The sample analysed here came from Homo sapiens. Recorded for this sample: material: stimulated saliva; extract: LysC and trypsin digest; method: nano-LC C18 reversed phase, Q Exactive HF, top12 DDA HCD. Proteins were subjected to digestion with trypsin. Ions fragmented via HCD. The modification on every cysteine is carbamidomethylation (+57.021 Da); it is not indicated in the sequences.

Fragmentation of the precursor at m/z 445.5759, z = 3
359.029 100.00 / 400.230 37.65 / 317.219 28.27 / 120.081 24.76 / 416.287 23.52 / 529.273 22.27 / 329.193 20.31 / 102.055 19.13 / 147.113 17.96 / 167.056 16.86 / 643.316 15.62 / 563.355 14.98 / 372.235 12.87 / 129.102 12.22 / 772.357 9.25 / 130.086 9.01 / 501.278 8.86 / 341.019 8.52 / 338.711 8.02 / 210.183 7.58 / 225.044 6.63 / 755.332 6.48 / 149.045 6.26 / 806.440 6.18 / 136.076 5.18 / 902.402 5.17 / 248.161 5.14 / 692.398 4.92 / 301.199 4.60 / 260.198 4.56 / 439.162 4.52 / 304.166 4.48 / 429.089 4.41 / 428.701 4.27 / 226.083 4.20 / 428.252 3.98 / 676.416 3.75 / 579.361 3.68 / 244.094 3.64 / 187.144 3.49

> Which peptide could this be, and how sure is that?
RTAAENEFVGLK
How sure: 99%
Other candidates: nothing close

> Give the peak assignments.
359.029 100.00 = ? / 400.230 37.65 = b4 / 317.219 28.27 = y3 / 120.081 24.76 = F immonium / 416.287 23.52 = y4 / 529.273 22.27 = b5 / 329.193 20.31 = b3 / 102.055 19.13 = E immonium / 147.113 17.96 = y1 / 167.056 16.86 = ? / 643.316 15.62 = b6 / 563.355 14.98 = y5 / 372.235 12.87 = a4 / 129.102 12.22 = y1-H2O / 772.357 9.25 = b7 / 130.086 9.01 = y1-NH3 / 501.278 8.86 = a5 / 341.019 8.52 = ? / 338.711 8.02 = ? / 210.183 7.58 = ? / 225.044 6.63 = ? / 755.332 6.48 = b7-NH3 / 149.045 6.26 = ? / 806.440 6.18 = y7 / 136.076 5.18 = ? / 902.402 5.17 = b8-NH3 / 248.161 5.14 = ? / 692.398 4.92 = y6 / 301.199 4.60 = a3 / 260.198 4.56 = y2 / 439.162 4.52 = ? / 304.166 4.48 = internal-FVG / 429.089 4.41 = ? / 428.701 4.27 = ? / 226.083 4.20 = internal-EN-H2O / 428.252 3.98 = ? / 676.416 3.75 = ? / 579.361 3.68 = ? / 244.094 3.64 = internal-EN / 187.144 3.49 = ?

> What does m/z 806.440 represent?
Ion: y7. m/z: 806.440. Corresponds to the last 7 residues (NEFVGLK), charge 1+.

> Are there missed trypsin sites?
n = 1; after R1.

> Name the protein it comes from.
Keratin, type II cytoskeletal 2 oral (KRT76, Q01546), residues 280 to 291.